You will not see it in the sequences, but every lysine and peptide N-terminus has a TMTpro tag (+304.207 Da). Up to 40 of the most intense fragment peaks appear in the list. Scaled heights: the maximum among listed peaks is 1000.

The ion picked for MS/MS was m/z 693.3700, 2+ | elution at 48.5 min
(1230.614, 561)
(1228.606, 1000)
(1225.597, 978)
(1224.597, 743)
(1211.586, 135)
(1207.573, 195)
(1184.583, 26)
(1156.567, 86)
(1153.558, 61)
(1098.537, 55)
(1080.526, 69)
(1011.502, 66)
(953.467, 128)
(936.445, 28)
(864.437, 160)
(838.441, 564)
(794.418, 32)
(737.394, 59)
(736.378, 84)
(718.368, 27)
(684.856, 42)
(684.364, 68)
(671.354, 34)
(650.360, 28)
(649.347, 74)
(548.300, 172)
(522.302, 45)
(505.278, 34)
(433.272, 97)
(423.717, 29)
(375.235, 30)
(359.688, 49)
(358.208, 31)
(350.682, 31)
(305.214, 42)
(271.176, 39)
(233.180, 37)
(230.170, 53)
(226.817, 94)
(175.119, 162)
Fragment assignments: y1 at 175.12; y3 at 375.24; y4 at 522.30; y5 at 650.36; y6 at 737.39; y7 at 838.44; y8 at 953.47; b1 at 433.27; b2 at 548.30; b3 at 649.35; b4 at 736.38; b5 at 864.44; b6 at 1011.50; b7 at 1098.54; y2-NH3 at 271.18; y3-NH3 at 358.21; y4-NH3 at 505.28; y8-NH3 at 936.45; b4-H2O at 718.37; b7-H2O at 1080.53; prec-H2O++ at 684.36; prec-NH3++ at 684.86; intact tag at 305.21
Proposed peptide: QDTSQFSIR (99%)
Elemental formula: C53[13C]7H97N15[15N]2O20
Mass error: -1.2 ppm
Matched intensity: 34%
Bonds covered: 8 of 8
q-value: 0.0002
Protein: Putative lipoprotein (Bd2031, Q6MLH9)
Position in protein: 175-183
Organism: Bdellovibrio bacteriovorus
Measured neutral mass: 1384.725 Da

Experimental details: The sample derives from Bdellovibrio bacteriovorus HD100. Sample conditions: strain: HD100 and K-12 MG1655; material: cell pellet; genotype: wild type; medium: Ca/HEPES buffer. Peptides were produced with trypsin as the protease. Instrument used: Orbitrap Fusion Lumos.